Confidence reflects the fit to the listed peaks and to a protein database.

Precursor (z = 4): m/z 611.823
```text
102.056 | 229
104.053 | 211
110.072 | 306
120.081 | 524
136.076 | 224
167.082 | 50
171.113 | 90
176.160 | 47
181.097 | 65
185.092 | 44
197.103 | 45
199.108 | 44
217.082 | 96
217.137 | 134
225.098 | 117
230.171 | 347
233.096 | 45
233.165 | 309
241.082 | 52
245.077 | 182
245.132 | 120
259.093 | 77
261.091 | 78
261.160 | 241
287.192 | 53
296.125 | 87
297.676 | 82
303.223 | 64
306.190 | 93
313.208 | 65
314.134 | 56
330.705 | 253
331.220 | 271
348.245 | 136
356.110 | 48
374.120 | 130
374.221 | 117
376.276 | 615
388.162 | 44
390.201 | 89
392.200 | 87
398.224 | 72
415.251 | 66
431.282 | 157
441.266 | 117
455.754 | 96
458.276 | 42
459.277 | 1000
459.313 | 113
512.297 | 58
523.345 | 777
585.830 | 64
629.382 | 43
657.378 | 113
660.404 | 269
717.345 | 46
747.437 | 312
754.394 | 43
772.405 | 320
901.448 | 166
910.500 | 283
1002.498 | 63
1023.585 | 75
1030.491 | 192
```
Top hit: [+229.1629]-TQPTDEEMLFIYSHFK[+229.1629]
P(correct): 0.99
PTMs: a TMT 6/10/11-plex tag on the N-terminus and a TMT 6/10/11-plex tag on K16; Molecular formula: C107[13C]8H172N22[15N]2O32S; Monoisotopic mass: 2443.2499 Da; Explained intensity: 90%; Cleavages seen: 13 of 15; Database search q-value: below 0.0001; Species: Mus musculus; Precursor neutral mass: 2443.263 Da; Stretches of unproven order: P3-T4, M8-L9
Peak assignments:
```text
102.056 | 229 immonium E
104.053 | 211 immonium M
110.072 | 306 immonium H
120.081 | 524 immonium F
136.076 | 224 immonium Y
167.082 | 50 n/a
171.113 | 90 int PT-CO
176.160 | 47 n/a
181.097 | 65 int PT-H2O
185.092 | 44 n/a
197.103 | 45 int SH-CO
199.108 | 44 int PT
217.082 | 96 int TD
217.137 | 134 int ML-CO
225.098 | 117 int SH
230.171 | 347 cleaved tag
233.096 | 45 int EM-CO
233.165 | 309 int LF-CO
241.082 | 52 int EE-H2O
245.077 | 182 int DE
245.132 | 120 int ML
259.093 | 77 int EE
261.091 | 78 int EM
261.160 | 241 int LF
287.192 | 53 n/a
296.125 | 87 int PTD-H2O
297.676 | 82 n/a
303.223 | 64 a(1)
306.190 | 93 n/a
313.208 | 65 n/a
314.134 | 56 int PTD
330.705 | 253 y(3)²⁺
331.220 | 271 b(1)
348.245 | 136 n/a
356.110 | 48 int DEE-H2O
374.120 | 130 int DEE
374.221 | 117 y(4)²⁺
376.276 | 615 y(1)
388.162 | 44 int YSH
390.201 | 89 n/a
392.200 | 87 int MLF
398.224 | 72 n/a
415.251 | 66 n/a
431.282 | 157 a(2)
441.266 | 117 b(2)-H2O
455.754 | 96 y(5)²⁺
458.276 | 42 n/a
459.277 | 1000 b(2)
459.313 | 113 n/a
512.297 | 58 y(6)²⁺
523.345 | 777 y(2)
585.830 | 64 y(7)²⁺
629.382 | 43 a(4)
657.378 | 113 b(4)
660.404 | 269 y(3)
717.345 | 46 n/a
747.437 | 312 y(4)
754.394 | 43 b(5)-H2O
772.405 | 320 b(5)
901.448 | 166 b(6)
910.500 | 283 y(5)
1002.498 | 63 a(7)
1023.585 | 75 y(6)
1030.491 | 192 b(7)
```

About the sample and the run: organism=Mus musculus. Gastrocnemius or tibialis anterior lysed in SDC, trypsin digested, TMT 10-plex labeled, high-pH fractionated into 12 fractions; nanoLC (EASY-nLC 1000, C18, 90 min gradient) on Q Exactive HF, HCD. The sample: material: skeletal muscle. The enzyme used for digestion was trypsin. Instrument | Q Exactive HF.